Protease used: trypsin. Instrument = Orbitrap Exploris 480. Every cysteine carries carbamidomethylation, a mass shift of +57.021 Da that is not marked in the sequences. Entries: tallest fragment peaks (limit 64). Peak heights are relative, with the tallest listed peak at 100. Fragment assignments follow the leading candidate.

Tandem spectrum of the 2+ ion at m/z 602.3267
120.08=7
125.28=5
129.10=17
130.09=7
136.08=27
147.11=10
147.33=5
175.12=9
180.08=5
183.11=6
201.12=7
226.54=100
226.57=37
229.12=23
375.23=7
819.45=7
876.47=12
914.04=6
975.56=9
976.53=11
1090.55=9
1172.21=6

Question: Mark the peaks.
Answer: 147.11 -> y1 +K, 375.23 -> y3 +ID, 819.45 -> y7, 876.47 -> y8 +G, 1090.55 -> y10 +DV, 229.12 -> b2 +ID, 129.10 -> y1-H2O, 130.09 -> y1-NH3, 201.12 -> a2

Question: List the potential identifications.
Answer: IDVGTETIIDK (near certain, 99%)

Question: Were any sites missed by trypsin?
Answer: Missed cleavages: none.

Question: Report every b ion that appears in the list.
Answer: b2.

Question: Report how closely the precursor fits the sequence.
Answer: The theoretical m/z is 602.3270, which gives an error of -0.5 ppm.